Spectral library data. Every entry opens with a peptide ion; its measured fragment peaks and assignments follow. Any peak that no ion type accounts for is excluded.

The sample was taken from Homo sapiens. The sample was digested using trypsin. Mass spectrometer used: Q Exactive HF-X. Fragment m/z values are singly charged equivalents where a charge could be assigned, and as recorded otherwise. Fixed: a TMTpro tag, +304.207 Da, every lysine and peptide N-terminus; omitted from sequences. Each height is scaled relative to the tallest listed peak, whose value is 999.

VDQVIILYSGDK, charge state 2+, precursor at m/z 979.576
[136.0757,45] <imm. Y>; [228.1345,28] <internal QV>; [244.0929,42] <internal DQ>; [305.2142,345] <intact tag>; [341.2186,26] <internal QVI>;
[343.1611,92] <internal DQV>; [376.2879,178] <a1>; [404.2831,364] <b1>; [451.3206,612] <y1>; [456.2448,66] <internal DQVI>;
[519.3107,669] <b2>; [566.3474,97] <y2>; [619.3748,95] <a3>; [623.3690,254] <y3>; [647.3696,664] <b3>;
[710.4013,370] <y4>; [718.4434,201] <a4>; [746.4379,999] <b4>; [831.5266,71] <a5>; [859.5219,941] <b5>;
[873.4648,402] <y5>; [944.6136,59] <a6>; [972.6063,643] <b6>; [986.5487,390] <y6>; [1085.6899,348] <b7>;
[1099.6331,299] <y7>; [1212.7178,195] <y8>; [1248.7513,86] <b8>; [1311.7854,34] <y9>; [1422.8146,31] <y10-NH3>;
[1439.8424,54] <y10>; [1507.8369,50] <b11>; [1554.8722,61] <y11>; [1958.1478,275] <parent>
Estimated confidence: 0.99

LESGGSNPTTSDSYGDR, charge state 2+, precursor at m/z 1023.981
[112.0873,39] <imm. R-NH3>; [158.0925,44] <y1-NH3>; [175.1191,454] <y1>; [273.1192,26] <y2-NH3>; [305.2141,135] <intact tag>;
[330.1410,61] <y3-NH3>; [347.1673,50] <y3>; [390.3037,145] <a1>; [418.2988,278] <b1>; [493.2046,30] <y4-NH3>;
[502.2147,42] <internal PTTSD>; [510.2310,66] <y4>; [519.3472,43] <a2>; [547.3420,211] <b2>; [579.2518,38] <y5-H2O>;
[580.2350,30] <y5-NH3>; [597.2631,995] <y5>; [634.3741,70] <b3>; [691.3956,51] <b4>; [695.2632,27] <y6-NH3>;
[712.2903,63] <y6>; [748.4171,65] <b5>; [799.3217,76] <y7>; [807.4544,25] <a6>; [817.4383,27] <b6-H2O>;
[835.4492,87] <b6>; [900.3693,76] <y8>; [921.4988,44] <a7>; [931.4778,66] <b7-H2O>; [949.4918,303] <b7>;
[1080.4591,30] <y10-H2O>; [1081.4490,40] <y10-NH3>; [1098.4698,298] <y10>; [1147.5916,40] <b9>; [1195.4847,56] <y11-NH3>;
[1212.5135,62] <y11>; [1299.5437,58] <y12>; [1356.5648,49] <y13>; [1413.5886,107] <y14>; [1450.7008,82] <b12>;
[1482.6116,31] <y15-H2O>; [1500.6202,266] <y15>; [1611.6570,38] <y16-H2O>; [1629.6627,189] <y16>; [1855.8076,54] <b16-NH3>;
[2046.9539,999] <parent>
Estimated confidence: 0.99

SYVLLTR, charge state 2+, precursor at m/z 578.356
[112.0874,130] <imm. R-NH3>; [136.0758,312] <imm. Y>; [157.1086,49] <y1-H2O>; [158.0926,224] <y1-NH3>; [175.1192,999] <y1>;
[259.1404,242] <y2-NH3>; [276.1671,149] <y2>; [305.2143,224] <intact tag>; [364.2522,60] <a1>; [372.2245,82] <y3-NH3>;
[376.2238,70] <internal YVL>; [389.2513,73] <y3>; [392.2469,126] <b1>; [502.3352,87] <y4>; [555.3108,270] <b2>;
[626.3855,99] <a3>; [654.3794,548] <b3>; [764.4684,58] <y6>; [767.4639,394] <b4>; [880.5485,65] <b5>;
[1155.7065,640] <parent>
Estimated confidence: 0.99

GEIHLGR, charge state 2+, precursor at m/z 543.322
[110.0718,983] <imm. H>; [112.0874,131] <imm. R-NH3>; [157.1086,54] <y1-H2O>; [158.0926,117] <y1-NH3>; [175.1192,572] <y1>;
[215.1138,54] <y2-NH3>; [232.1405,139] <y2>; [305.2144,86] <intact tag>; [328.1980,51] <y3-NH3>; [345.2246,145] <y3>;
[362.2361,49] <b1>; [364.2346,57] <internal IHL>; [463.2838,57] <a2>; [465.2568,133] <y4-NH3>; [482.2839,139] <y4>;
[491.2792,303] <b2>; [534.8106,54] <parent-NH3^2>; [576.3679,82] <a3>; [595.3684,370] <y5>; [604.3635,510] <b3>;
[713.4277,153] <a4>; [741.4218,509] <b4>; [1085.6407,999] <parent>
Estimated confidence: 0.99

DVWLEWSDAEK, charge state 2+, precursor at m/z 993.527
[159.0920,107] <imm. W>; [305.2145,548] <intact tag>; [420.2421,752] <b1>; [451.3206,999] <y1>; [491.3164,108] <a2>;
[519.3113,526] <b2>; [562.3534,71] <y2-H2O>; [580.3642,345] <y2>; [651.4010,390] <y3>; [677.3958,210] <a3>;
[705.3903,516] <b3>; [766.4276,162] <y4>; [790.4802,66] <a4>; [818.4751,325] <b4>; [853.4601,282] <y5>;
[947.5181,578] <b5>; [1039.5389,291] <y6>; [1150.5800,61] <y7-H2O>; [1168.5854,224] <y7>; [1220.6287,55] <b7>;
[1281.6635,131] <y8>; [1335.6566,166] <b8>; [1406.6932,59] <b9>; [1467.7509,86] <y9>; [1535.7347,49] <b10>;
[1986.0477,368] <parent>
Estimated confidence: 0.99